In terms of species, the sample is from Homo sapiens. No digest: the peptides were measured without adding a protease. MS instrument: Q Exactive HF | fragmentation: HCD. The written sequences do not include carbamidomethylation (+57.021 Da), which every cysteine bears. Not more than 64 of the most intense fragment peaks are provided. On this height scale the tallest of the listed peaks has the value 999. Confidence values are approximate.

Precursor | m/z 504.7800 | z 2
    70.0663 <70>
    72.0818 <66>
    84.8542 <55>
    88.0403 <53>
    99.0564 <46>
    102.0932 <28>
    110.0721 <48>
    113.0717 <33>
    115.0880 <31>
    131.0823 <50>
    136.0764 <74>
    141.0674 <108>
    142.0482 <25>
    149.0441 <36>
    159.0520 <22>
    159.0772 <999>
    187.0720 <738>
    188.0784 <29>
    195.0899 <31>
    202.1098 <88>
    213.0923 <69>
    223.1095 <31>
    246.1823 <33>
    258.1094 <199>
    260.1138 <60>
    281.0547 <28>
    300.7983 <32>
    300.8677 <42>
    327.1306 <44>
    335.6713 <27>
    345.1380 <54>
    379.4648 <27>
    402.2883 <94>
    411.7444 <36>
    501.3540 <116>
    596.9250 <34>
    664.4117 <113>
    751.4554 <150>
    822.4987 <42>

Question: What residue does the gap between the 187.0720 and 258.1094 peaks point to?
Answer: The difference is 71.0374, which corresponds to alanine (A), residue mass 71.0371.

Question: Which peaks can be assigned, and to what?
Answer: V immonium = 72.0818; a1 = 88.0403; Y immonium = 136.0764; a2 = 159.0772; b2 = 187.0720; y2 = 246.1823; b3 = 258.1094; b4-H2O = 327.1306; b4 = 345.1380; y3 = 402.2883; y7^2 = 411.7444; y4 = 501.3540; y5 = 664.4117; y6 = 751.4554; y7 = 822.4987

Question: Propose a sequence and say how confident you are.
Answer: DAASYVRKV
Confidence in the match: 0.99

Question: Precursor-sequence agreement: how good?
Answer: The calculated m/z comes out at 504.7773, for an error of +5.4 ppm.

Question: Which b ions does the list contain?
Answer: b2, b3 and b4.